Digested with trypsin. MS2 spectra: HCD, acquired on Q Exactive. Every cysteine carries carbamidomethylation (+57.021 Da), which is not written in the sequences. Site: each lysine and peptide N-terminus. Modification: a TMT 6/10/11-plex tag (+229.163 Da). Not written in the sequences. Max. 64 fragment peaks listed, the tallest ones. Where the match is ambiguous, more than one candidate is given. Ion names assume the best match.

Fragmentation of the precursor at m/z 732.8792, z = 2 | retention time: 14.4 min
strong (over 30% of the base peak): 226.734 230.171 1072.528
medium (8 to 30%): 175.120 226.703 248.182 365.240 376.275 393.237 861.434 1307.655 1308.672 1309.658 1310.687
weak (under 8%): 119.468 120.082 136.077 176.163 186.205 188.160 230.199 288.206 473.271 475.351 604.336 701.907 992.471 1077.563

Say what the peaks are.
175.120: y1+
1072.528: y9+
393.237: b1+
604.336: b3+
861.434: b5+
992.471: b6+
365.240: a1+
136.077: immonium Y
230.171: cleaved tag

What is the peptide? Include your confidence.
YPNEQMLGQR
Confidence in the match: high, 90%

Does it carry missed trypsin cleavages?
Missed sites: 0.

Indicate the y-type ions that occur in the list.
y1 and y9.

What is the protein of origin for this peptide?
Long chain acyl-CoA synthetase 2 (LACS2, Q9XIA9), residues 58 to 67; it is shared, with other genes numbering 2.

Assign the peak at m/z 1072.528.
Assignment for m/z 1072.528: y9+, i.e. the last 9 residues (PNEQMLGQR), charge 1+.